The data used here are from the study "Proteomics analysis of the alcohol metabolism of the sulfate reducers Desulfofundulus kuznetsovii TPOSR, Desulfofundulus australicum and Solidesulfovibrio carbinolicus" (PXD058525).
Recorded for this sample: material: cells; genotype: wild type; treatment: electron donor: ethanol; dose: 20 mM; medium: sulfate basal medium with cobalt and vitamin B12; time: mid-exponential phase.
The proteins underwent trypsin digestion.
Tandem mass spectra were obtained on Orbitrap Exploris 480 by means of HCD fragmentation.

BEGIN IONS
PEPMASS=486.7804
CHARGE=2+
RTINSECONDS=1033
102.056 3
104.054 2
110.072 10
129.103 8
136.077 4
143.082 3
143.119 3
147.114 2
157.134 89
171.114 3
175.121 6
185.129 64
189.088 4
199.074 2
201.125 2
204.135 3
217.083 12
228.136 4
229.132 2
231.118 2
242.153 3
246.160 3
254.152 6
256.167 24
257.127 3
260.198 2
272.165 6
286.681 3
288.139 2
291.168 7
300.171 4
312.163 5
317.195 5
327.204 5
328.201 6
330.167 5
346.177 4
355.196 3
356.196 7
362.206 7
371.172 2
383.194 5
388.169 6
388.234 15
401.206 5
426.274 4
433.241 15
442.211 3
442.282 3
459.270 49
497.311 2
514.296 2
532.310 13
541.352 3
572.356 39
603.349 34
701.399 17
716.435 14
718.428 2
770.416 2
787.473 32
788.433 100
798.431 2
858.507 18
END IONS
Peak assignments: 175.12 -> y1+ +R, 246.16 -> y2+ +A, 317.20 -> y3+ +A, 388.23 -> y4+ +A, 459.27 -> y5+ +A, 572.36 -> y6+ +I, 286.68 -> y6++, 701.40 -> y7+ +E, 788.43 -> y8+ +S, 185.13 -> b2+ +AL, 272.17 -> b3+ +S, 401.21 -> b4+ +E, 514.30 -> b5+ +I, 229.13 -> y2-NH3+, 300.17 -> y3-NH3+, 770.42 -> y8-H2O+, 254.15 -> b3-H2O+, 383.19 -> b4-H2O+, 157.13 -> a2+, 143.08 -> internal AA, 189.09 -> internal SE-CO, 199.07 -> internal SE-H2O, 201.13 -> internal LS, 217.08 -> internal SE, 327.20 -> internal IAAA, 330.17 -> internal LSE, 102.06 -> immonium E
Peptide: ALSEIAAAAR
Probability: 0.99
PTMs: none; Mass error: +6.4 ppm; Share of listed intensity explained: 63%; Bond coverage: 8 of 9; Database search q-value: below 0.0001; Protein: Cell entry protein (C3Y92_05460, A0A4P6HNJ0); Neutral mass: 971.546 Da
Probably co-isolated: IAALAVAASGK, 2+, precursor 486.30. Ions: 147.11 -> y1+, 204.14 -> y2+, 256.17 -> b3+, 291.17 -> y3+, 362.21 -> y4+, 433.24 -> y5+, 532.31 -> y6+, 603.35 -> y7+, 716.44 -> y8+, 787.47 -> y9+, 858.51 -> y10+